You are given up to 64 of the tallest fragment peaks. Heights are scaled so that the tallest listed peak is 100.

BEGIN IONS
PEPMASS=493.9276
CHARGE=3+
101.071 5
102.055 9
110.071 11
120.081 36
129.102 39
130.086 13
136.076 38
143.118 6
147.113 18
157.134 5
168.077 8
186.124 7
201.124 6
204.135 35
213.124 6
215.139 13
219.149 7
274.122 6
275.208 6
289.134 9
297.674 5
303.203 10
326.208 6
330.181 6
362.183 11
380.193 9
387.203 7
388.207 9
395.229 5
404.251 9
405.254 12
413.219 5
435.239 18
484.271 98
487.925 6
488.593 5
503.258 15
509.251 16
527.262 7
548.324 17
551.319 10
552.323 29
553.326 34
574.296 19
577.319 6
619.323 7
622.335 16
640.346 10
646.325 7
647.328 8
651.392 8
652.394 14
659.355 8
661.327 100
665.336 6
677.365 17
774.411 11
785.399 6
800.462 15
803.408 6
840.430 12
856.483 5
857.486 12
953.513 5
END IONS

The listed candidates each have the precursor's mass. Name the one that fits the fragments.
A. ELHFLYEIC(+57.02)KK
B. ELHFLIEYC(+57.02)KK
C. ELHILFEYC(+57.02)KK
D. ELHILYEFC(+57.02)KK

The answer is A. Matched b and y ion counts: 12 for A, 9 for B, 5 for C and 5 for D.

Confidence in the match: secure
Assignments: 102.055 (a1); 110.071 (imm(H)); 120.081 (imm(F)); 129.102 (y1-H2O); 130.086 (y1-NH3); 136.076 (imm(Y)); 147.113 (y1); 215.139 (a2); 275.208 (y2); 330.181 (y5-H2O^2); 362.183 (b3-H2O); 380.193 (b3); 413.219 (y9^3); 435.239 (y3); 487.925 (parent-H2O^3); 509.251 (b4-H2O); 527.262 (b4); 548.324 (y4); 619.323 (y9^2); 622.335 (b5-H2O); 640.346 (b5); 659.355 (y5-H2O); 677.365 (y5); 785.399 (b6-H2O); 803.408 (b6); 840.430 (y6); 953.513 (y7)